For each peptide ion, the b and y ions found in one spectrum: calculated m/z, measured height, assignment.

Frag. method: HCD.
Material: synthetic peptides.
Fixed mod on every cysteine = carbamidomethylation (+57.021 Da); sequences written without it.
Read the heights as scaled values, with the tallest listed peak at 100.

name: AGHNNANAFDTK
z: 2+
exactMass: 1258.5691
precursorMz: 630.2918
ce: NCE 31
mz: [147.113,248.160,266.125,363.187,380.168,494.211,510.256,565.248,566.263,581.293,594.773,679.291,695.336,750.328,766.373,880.416,994.459,1012.423]
intensity: [27,100,36,25,18,13,14,12,82,10,17,11,13,12,20,29,46,31]
annotation: ["y1","y2","b3","y3","b4","b5","y4","b6","y10^2","y5","y11^2","b7","y6","b8","y7","y8","y9","b10"]

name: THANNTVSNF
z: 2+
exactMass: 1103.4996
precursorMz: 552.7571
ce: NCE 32
mz: [166.086,239.114,269.622,280.129,310.151,320.146,367.161,369.680,413.196,424.194,538.237,639.284,738.353,825.385,939.428]
intensity: [68,38,2,38,26,44,20,5,7,17,44,100,54,21,18]
annotation: ["y1","b2","b5^2","y2","b3","b6^2","y3","b7^2","b8^2","b4","b5","b6","b7","b8","b9"]

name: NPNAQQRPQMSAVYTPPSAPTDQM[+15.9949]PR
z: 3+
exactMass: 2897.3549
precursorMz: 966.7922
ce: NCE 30
mz: [175.119,212.103,272.172,397.183,430.700,517.760,525.242,547.266,558.261,583.280,606.788,626.796,653.300,657.311,662.315,711.849,763.340,793.381,809.401,843.904,860.393,867.412,931.430,1018.462,1034.513,1115.515,1165.553,1212.568,1252.585,1313.615,1323.622,1344.137,1422.691,1476.679,1585.754,1686.802]
intensity: [1,9,1,6,3,1,3,12,12,3,100,6,18,9,23,18,1,7,8,5,19,4,5,8,4,22,3,53,2,8,4,4,7,4,4,8]
annotation: ["y1","b2","y2","b4","y7^2","b9^2","b5","y4","y10^2","b10^2","y11^2","b11^2","b6","y12^2","b12^2","b13^2","y6","b14^2","b7","b15^2","y7","y16^2","y8","y9","b9","y10","b10","y11","b11","y12","b12","y24^2","b13","y13","b14","b15"]

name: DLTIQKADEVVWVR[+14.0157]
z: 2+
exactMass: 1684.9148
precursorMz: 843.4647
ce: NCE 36
mz: [189.135,229.118,288.203,330.166,443.250,474.282,558.314,573.351,622.343,672.419,678.885,729.409,770.441,801.462,885.468,916.489,987.526,1014.510,1115.621,1243.679,1356.763,1457.811]
intensity: [36,55,3,64,6,14,13,14,2,18,3,6,3,36,2,48,100,6,69,48,13,5]
annotation: ["y1","b2","y2","b3","b4","y3","y9^2","y4","y10^2","y5","y11^2","y12^2","b7","y6","b8","y7","y8","b9","y9","y10","y11","y12"]

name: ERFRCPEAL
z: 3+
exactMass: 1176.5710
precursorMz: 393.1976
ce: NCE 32
mz: [132.102,203.139,286.151,295.164,375.179,423.706,488.227,523.745,589.320,975.447]
intensity: [37,6,6,10,23,16,100,7,2,2]
annotation: ["y1","y2","b2","b4^2","b5^2","b6^2","b7^2","b8^2","b4","b7"]

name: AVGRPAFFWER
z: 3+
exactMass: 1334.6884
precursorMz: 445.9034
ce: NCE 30
mz: [171.113,175.119,304.162,319.158,384.235,476.737,490.241,552.325,583.299,632.833,637.309,699.394,784.378,846.462,855.415,952.468]
intensity: [6,10,4,1,1,4,15,5,100,22,11,8,3,1,2,13]
annotation: ["b2","y1","y2","y4^2","b4","y7^2","y3","b6","y9^2","y10^2","y4","b7","y5","b8","y6","y7"]

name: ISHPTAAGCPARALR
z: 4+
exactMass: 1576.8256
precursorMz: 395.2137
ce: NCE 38
mz: [175.119,201.123,288.203,338.182,342.219,368.193,422.235,435.235,450.745,486.264,521.782,572.306,620.833,683.431,843.462,900.483]
intensity: [95,7,7,19,40,5,13,6,37,34,41,35,100,12,5,7]
annotation: ["y1","b2","y2","b3","y6^2","b8^2","y7^2","b4","y8^2","y9^2","y10^2","y11^2","y12^2","y6","y7","y8"]

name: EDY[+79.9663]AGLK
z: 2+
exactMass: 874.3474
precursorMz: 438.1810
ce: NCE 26
mz: [147.113,245.077,260.197,316.146,317.218,373.660,388.255,488.106,616.165,631.285,746.312]
intensity: [77,4,19,1,100,10,63,1,1,57,24]
annotation: ["y1","b2","y2","y5^2","y3","y6^2","y4","b3","b5","y5","y6"]

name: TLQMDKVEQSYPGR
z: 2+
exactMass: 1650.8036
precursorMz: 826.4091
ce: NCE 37
mz: [175.119,215.139,232.140,329.193,343.198,474.238,492.257,532.280,579.289,589.265,589.794,655.314,707.347,710.842,717.360,719.343,775.885,816.428,836.390,935.458,945.471,1063.553,1160.562,1178.580,1309.620,1420.678,1437.679]
intensity: [20,36,6,70,37,10,23,10,39,6,4,5,51,22,2,6,4,8,100,92,6,67,4,58,48,9,15]
annotation: ["y1","b2","y2","y3","b3","b4","y4","y9^2","y5","b5","y10^2","y11^2","y6","b12^2","b6","y12^2","y13^2","b7","y7","y8","b8","y9","b10","y10","y11","b12","y12"]

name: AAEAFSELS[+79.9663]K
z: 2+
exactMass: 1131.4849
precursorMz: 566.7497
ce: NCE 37
mz: [143.081,147.113,272.124,314.111,343.161,643.270,861.375]
intensity: [100,60,66,11,8,13,6]
annotation: ["b2","y1","b3","y2","b4","y5","y7"]

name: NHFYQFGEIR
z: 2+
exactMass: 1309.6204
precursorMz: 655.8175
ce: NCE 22
mz: [175.119,252.109,288.203,399.178,417.246,474.267,562.241,598.796,621.336,690.299,749.394,837.368,912.457,1023.432,1059.526,1136.516]
intensity: [6,100,22,37,2,8,9,32,11,6,14,4,41,8,59,2]
annotation: ["y1","b2","y2","b3","y3","y4","b4","y9^2","y5","b5","y6","b6","y7","b8","y8","b9"]

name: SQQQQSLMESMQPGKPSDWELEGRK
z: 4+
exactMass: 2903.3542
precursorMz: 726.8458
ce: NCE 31
mz: [147.113,216.098,301.685,344.156,360.235,459.246,472.215,489.278,500.260,600.274,602.362,608.801,672.849,687.306,701.360,731.405,749.886,800.390,813.915,854.409,879.436,893.417,917.484,922.952,931.430,987.473,1032.511,1052.993,1119.543,1153.051,1216.596,1498.765]
intensity: [10,37,3,15,10,6,6,10,8,5,11,13,6,6,11,5,100,13,6,3,10,6,16,16,5,16,6,13,3,5,39,10]
annotation: ["y1","b2","y5^2","b3","y3","y7^2","b4","y4","y13^3","b5","y5","y10^2","y11^2","b6","y12^2","y6","y13^2","b7","y14^2","y22^3","y15^2","b16^2","y7","y16^2","b8","y17^2","y8","y18^2","y9","y20^2","y10","y13"]

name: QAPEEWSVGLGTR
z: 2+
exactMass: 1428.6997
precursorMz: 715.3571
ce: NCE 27
mz: [175.119,200.103,333.188,446.272,503.294,602.362,615.809,651.328,689.394,875.473,1004.516,1133.559,1230.611]
intensity: [1,12,8,3,19,9,100,4,25,24,17,7,58]
annotation: ["y1","b2","y3","y4","y5","y6","y11^2","y12^2","y7","y8","y9","y10","y11"]